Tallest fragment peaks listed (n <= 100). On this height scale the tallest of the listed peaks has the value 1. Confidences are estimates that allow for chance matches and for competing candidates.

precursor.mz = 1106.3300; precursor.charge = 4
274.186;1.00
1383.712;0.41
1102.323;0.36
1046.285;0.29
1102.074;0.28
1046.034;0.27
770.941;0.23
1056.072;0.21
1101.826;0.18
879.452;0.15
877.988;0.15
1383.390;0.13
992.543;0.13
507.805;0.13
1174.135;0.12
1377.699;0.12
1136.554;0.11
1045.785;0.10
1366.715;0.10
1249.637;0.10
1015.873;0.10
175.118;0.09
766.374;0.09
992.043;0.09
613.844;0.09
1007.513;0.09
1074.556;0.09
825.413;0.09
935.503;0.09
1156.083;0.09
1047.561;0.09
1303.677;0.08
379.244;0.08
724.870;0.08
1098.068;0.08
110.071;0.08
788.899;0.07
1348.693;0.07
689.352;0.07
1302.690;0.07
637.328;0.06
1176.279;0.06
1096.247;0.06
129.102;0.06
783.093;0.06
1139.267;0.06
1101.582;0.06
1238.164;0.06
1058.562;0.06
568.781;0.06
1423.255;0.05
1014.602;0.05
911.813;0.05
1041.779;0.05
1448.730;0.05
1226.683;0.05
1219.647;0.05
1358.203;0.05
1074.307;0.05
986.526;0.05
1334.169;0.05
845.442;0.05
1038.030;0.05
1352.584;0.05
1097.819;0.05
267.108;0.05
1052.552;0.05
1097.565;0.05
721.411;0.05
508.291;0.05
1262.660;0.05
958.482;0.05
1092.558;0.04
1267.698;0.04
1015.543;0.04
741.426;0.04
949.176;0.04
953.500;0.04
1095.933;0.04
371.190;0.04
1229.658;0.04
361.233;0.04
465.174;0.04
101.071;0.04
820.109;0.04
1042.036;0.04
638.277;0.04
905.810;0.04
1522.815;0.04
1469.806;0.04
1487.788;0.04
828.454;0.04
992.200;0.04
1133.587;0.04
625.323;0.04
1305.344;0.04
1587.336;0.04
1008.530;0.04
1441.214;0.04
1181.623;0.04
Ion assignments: 175.118 [y1 +R]; 274.186 [y2 +V]; 1014.602 [y9]; 507.805 [y9++]; 1226.683 [y11 +PD]; 613.844 [y11++]; 721.411 [y13++ +SK]; 770.941 [y14++ +V]; 828.454 [y15++ +D]; 877.988 [y16++ +V]; 935.503 [y17++ +D]; 992.043 [y18++ +I]; 1056.072 [y19++ +Q]; 1174.135 [y21++ +HV]; 783.093 [y21+++]; 1238.164 [y22++ +Q]; 1302.690 [y23++ +E]; 1366.715 [y24++ +Q]; 1423.255 [y25++ +I]; 949.176 [y25+++]; 1522.815 [y27++ +AQ]; 1015.543 [y27+++]; 1181.623 [y31+++]; 1305.344 [y34+++ +EEI]; 1045.785 [y36++++ +HE]; 379.244 [b3 +KLH]; 508.291 [b4 +E]; 637.328 [b5 +E]; 766.374 [b6 +E]; 879.452 [b7 +I]; 1007.513 [b8 +Q]; 1136.554 [b9 +E]; 568.781 [b9++]; 1249.637 [b10 +L]; 625.323 [b10++]; 1377.699 [b11 +Q]; 689.352 [b11++]; 1448.730 [b12 +A]; 724.870 [b12++]; 788.899 [b13++ +Q]; 845.442 [b14++ +I]; 1038.030 [b17++ +QEQ]; 1156.083 [b19++ +HV]; 1334.169 [b22++ +QID]; 1383.712 [b23++ +V]; 1441.214 [b24++ +D]; 1047.561 [y19-NH3++]; 1229.658 [y22-NH3++]; 1358.203 [y24-NH3++]; 361.233 [b3-H2O]; 1101.582 [parent-H2O++++]; 1101.826 [parent-NH3++++]; 267.108 [internal-HE]; 371.190 [internal-EIQ]; 101.071 [Q immonium]; 110.071 [H immonium]; 992.543 [y18++ iso1]; 1015.873 [y27+++ iso1]; 1046.034 [y36++++ iso1]; 1046.285 [y36++++ iso2]; 1102.074 [parent-NH3++++ iso1]; 1102.323 [parent-NH3++++ iso2]
Call: KLHEEEIQELQAQIQEQHVQIDVDVSKPDLTAALRDVR selected as M+1 (confidence 0.90)
Elemental formula: C190H314N56O65
Calculated monoisotopic mass: 4420.2987 Da
Organism: Homo sapiens
Order not fixed by the main ion series: K1-L2, H18-V19, S26-K27, P28-D29, L30-D36

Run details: The sample derives from Homo sapiens. Conditions of this sample: strain: HEK293; material: cells; extract: total proteome; method: SILAC labelling; fraction: 05. The protease here was trypsin. These are HCD spectra.